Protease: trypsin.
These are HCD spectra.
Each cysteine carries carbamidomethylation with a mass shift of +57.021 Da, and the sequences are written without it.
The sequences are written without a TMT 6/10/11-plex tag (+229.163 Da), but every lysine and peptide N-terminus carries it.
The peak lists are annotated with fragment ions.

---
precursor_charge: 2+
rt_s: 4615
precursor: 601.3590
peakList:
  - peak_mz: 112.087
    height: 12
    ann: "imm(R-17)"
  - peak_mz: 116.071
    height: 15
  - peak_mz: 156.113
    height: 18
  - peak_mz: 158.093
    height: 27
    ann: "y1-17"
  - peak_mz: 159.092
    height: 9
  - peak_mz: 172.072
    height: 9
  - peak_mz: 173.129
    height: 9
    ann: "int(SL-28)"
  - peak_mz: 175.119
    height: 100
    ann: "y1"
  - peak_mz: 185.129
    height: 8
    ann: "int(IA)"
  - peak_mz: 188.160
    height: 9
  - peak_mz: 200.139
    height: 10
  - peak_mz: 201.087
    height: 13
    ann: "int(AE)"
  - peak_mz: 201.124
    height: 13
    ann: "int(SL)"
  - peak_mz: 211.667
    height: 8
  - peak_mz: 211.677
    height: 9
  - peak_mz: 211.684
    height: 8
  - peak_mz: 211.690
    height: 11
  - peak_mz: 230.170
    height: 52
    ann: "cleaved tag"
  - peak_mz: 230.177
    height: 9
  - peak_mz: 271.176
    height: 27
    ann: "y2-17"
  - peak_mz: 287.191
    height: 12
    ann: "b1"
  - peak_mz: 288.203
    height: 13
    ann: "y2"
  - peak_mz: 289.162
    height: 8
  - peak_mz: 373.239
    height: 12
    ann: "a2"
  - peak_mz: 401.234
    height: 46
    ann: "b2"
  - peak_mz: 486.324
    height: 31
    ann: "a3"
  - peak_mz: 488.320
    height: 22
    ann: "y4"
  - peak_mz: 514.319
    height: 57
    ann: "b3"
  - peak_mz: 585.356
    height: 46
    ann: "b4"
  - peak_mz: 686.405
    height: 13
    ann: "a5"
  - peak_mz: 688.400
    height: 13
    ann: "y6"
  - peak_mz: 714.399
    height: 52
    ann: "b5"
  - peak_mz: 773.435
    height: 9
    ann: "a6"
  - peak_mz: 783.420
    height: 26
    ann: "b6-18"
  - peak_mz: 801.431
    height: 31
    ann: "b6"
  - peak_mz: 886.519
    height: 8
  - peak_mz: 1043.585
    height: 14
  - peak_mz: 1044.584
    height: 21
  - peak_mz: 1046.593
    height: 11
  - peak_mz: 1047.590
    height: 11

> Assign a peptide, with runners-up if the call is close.
GNIAESLLR
Certainty: 99%
Alternative assignments: none close

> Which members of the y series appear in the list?
y1, y2, y4 and y6.

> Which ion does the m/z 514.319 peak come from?
The annotation at m/z 514.319 is b3, which stands for the first 3 residues (GNI), charge 1+.

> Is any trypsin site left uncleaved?
No.